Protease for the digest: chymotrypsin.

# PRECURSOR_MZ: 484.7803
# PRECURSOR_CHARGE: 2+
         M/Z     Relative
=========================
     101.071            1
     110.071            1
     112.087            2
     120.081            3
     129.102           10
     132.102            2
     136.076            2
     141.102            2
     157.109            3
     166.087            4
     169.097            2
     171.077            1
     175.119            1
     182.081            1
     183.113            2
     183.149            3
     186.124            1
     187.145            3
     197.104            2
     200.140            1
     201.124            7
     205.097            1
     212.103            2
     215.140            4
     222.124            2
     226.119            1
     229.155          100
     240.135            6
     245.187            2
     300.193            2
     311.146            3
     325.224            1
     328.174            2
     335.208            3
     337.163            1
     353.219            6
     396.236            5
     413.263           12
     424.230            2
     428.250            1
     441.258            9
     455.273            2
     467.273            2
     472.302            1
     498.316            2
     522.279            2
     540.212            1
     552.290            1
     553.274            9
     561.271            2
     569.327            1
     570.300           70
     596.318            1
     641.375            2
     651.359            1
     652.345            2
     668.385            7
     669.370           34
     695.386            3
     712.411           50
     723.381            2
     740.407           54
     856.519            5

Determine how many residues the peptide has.
Length: 9 residues.

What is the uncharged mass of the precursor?
Applying (m/z − 1.00728) × 2 yields 967.546 Da.

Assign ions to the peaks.
132.102 (y1 +L) | 229.155 (y2 +P) | 300.193 (y3 +A) | 455.273 (b4) | 570.300 (b5 +D) | 669.370 (b6 +V) | 740.407 (b7 +A) | 552.290 (b5-18) | 553.274 (b5-17) | 651.359 (b6-18) | 652.345 (b6-17) | 723.381 (b7-17) | 641.375 (a6) | 712.411 (a7) | 141.102 (int. AP-28) | 169.097 (int. AP) | 101.071 (imm. Q) | 112.087 (imm. R-17)

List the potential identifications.
RQAVDVAPL [very high]

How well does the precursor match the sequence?
Compared with the calculated m/z (484.7798), the error amounts to +1.0 ppm.

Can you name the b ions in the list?
b4, b5, b6 and b7.